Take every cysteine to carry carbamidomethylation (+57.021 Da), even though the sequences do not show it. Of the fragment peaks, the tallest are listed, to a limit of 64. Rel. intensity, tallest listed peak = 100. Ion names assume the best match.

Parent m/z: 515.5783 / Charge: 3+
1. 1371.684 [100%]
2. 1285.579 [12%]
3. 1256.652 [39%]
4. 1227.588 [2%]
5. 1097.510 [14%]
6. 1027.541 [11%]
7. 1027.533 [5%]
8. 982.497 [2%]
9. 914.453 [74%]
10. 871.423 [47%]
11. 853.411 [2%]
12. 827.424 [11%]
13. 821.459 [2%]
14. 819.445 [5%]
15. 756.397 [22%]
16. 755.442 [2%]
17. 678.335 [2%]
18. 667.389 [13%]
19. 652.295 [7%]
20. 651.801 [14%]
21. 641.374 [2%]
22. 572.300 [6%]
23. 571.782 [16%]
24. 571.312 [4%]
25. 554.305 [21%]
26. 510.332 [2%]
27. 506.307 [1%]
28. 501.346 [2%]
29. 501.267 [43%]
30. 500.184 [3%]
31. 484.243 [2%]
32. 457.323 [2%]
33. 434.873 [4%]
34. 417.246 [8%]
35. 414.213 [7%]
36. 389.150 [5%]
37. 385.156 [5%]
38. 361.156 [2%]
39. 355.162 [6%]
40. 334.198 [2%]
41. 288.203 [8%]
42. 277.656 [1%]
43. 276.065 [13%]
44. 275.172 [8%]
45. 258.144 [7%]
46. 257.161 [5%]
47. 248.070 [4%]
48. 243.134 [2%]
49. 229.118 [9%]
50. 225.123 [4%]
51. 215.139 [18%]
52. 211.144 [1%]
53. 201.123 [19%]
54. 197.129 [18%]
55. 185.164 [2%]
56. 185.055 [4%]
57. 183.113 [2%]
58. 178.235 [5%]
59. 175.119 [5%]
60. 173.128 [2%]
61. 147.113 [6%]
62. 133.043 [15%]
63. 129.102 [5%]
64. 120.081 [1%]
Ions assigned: 175.119 (y1 +R), 288.203 (y2 +L), 417.246 (y3 +E), 554.305 (y4 +H), 277.656 (y4^2), 667.389 (y5 +L), 334.198 (y5^2), 827.424 (y6 +C), 414.213 (y6^2), 914.453 (y7 +S), 1027.533 (y8 +I), 571.782 (y9^2 +D), 651.801 (y10^2 +C), 434.873 (y10^3), 243.134 (b2 +EL), 225.123 (b2-H2O), 385.156 (b3-H2O), 500.184 (b4-H2O), 215.139 (a2), 361.156 (int(ISC)), 389.150 (int(LCD)), 133.043 (imm(C(cam)))
Peptide call: ELCDISCLHELR (99%)
Elemental formula: C63H105N19O22S2
Matched intensity: 35%
Bond coverage: 10 of 11
Residues whose order the peaks leave open: E1-L2

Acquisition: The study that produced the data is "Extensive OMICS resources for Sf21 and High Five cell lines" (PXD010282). Species listed for the study: Spodoptera frugiperda and Trichoplusia ni. Experimental condition: strain: High Five; material: cells; extract: tryptic peptides, high pH reversed-phase prefractionated; method: MaxQuant Andromeda peak list, HCD FTMS. Proteolysis was carried out with trypsin. Fragment m/z values are singly charged equivalents where a charge could be assigned, and as recorded otherwise.